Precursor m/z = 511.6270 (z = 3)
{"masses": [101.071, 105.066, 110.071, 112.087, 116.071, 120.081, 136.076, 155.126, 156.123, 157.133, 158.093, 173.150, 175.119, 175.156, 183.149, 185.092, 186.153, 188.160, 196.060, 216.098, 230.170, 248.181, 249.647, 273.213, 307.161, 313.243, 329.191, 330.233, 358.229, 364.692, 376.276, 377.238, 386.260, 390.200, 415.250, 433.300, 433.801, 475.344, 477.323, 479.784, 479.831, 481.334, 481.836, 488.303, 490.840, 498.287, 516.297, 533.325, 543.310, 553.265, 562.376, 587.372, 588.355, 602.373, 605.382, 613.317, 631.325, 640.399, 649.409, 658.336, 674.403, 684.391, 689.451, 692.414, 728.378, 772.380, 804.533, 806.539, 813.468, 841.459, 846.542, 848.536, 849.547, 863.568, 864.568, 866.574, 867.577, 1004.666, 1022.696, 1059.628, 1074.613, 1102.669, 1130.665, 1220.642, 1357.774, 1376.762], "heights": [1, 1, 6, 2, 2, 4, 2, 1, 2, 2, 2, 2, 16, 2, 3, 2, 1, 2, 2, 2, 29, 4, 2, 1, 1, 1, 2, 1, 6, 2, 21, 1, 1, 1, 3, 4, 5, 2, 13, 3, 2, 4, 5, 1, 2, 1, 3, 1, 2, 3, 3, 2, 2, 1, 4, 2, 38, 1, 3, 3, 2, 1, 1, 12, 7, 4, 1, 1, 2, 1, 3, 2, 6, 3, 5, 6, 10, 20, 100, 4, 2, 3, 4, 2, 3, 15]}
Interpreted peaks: 376.276 is y1+ +K[+229.1629], 477.323 is y2+ +T, 605.382 is y3+ +Q, 692.414 is y4+ +S, 358.229 is b1+ +[+229.1629]-Q, 415.250 is b2+ +G, 516.297 is b3+ +T, 631.325 is b4+ +D, 728.378 is b5+ +P, 841.459 is b6+ +I, 587.372 is y3-H2O+, 588.355 is y3-NH3+, 674.403 is y4-H2O+, 498.287 is b3-H2O+, 613.317 is b4-H2O+, 330.233 is a1+, 488.303 is a3+, 813.468 is a6+, 101.071 is immonium Q, 230.170 is intact tag
Peptide candidates:
- [+229.1629]-QGTDPISQTK[+229.1629]: near certain, 99%
Modified residues: a TMT 6/10/11-plex tag on the N-terminus and a TMT 6/10/11-plex tag on K10
Formula: C60[13C]8H115N15[15N]2O22
Explained intensity: 33%
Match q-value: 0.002
Source protein: Kinesin light chain 4 (KLC4, Q9NSK0)
Location: 496-505
Organism: Homo sapiens
Observed mass: 1531.859 Da

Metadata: The sample originates from Homo sapiens. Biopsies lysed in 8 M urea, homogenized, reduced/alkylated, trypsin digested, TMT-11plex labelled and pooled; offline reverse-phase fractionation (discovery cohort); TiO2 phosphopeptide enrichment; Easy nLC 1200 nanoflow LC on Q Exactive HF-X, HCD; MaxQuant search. The sample: material: esophageal biopsy; multiplexed: Barrett's esophagus, paired adjacent normal and non-Barrett's control biopsies. The enzyme used for digestion was trypsin. MS used: Q Exactive HF-X. The software merged each recognised isotope cluster into one peak at charge 1.